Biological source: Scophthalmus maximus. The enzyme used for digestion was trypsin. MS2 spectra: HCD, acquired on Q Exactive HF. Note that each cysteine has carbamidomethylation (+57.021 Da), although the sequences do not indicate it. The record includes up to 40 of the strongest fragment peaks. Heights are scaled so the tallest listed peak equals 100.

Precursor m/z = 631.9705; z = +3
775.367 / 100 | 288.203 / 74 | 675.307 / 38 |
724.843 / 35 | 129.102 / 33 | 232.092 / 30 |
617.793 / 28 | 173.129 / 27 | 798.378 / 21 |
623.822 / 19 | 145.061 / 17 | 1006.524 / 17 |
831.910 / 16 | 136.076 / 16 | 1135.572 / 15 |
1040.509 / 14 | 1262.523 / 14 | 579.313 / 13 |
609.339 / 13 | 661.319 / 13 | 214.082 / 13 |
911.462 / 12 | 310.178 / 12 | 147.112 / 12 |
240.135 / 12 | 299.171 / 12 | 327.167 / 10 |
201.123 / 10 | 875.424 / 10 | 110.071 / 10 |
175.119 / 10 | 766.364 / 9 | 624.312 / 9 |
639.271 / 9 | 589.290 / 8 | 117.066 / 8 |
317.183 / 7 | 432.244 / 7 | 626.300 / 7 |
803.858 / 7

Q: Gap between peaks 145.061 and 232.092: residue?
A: Gap: 87.031 | Match: serine (S) | Residue mass: 87.032

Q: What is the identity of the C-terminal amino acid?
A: R (arginine).

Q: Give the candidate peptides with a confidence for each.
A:
  SGSITVDGHELHEEDLR (prob. 99%)

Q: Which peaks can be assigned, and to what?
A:
y13++: 775.367
y2: 288.203
y11++: 675.307
y12++: 724.843
b3: 232.092
y10++: 617.793
int. SI-CO: 173.129
y6: 798.378
b2: 145.061
y14++: 831.910
y8: 1040.509
y5: 661.319
b3-H2O: 214.082
y7: 911.462
b4-H2O: 327.167
int. SI: 201.123
y15++: 875.424
immonium H: 110.071
y1: 175.119
y13-H2O++: 766.364
y9++: 589.290
a2: 117.066
precursor-NH3+++: 626.300
b15++: 803.858

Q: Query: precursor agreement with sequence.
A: The mass error is +1.7 ppm, as the calculated m/z is 631.9694.